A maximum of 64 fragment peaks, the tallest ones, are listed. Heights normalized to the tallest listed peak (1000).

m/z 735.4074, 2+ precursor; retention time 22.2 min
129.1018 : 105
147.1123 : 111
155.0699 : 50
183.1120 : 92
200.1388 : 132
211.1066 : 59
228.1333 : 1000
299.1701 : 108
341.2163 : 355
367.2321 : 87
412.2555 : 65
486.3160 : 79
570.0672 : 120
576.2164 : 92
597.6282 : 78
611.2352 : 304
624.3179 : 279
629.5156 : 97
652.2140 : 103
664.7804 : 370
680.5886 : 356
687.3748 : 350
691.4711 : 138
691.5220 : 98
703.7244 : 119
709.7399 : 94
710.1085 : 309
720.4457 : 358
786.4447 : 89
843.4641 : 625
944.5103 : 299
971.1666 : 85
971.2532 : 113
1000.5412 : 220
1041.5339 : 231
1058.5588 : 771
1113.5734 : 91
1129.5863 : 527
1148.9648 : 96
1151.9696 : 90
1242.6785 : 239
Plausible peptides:
  INLANTGVNNQAIK (0.99)
Monoisotopic mass: 1468.7998 Da | Precursor mass error: +0.3 ppm | Matched intensity: 56% | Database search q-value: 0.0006 | Residues whose order the peaks leave open: I1-N2, N9-I13
Peak labels: 147.11 [y1], 687.37 [y6], 786.44 [y7], 843.46 [y8], 944.51 [y9], 1058.56 [y10], 1129.59 [y11], 1242.68 [y12], 228.13 [b2], 341.22 [b3], 412.26 [b4], 129.10 [y1-H2O], 1041.53 [y10-NH3], 211.11 [b2-NH3], 200.14 [a2], 299.17 [internal-NLA]

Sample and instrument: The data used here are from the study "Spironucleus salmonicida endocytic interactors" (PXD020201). The sample is from Spironucleus salmonicida. Experimental condition: extract: native anti-HA co-immunoprecipitation eluate. enzyme=trypsin. Which instrument? Orbitrap Fusion Lumos.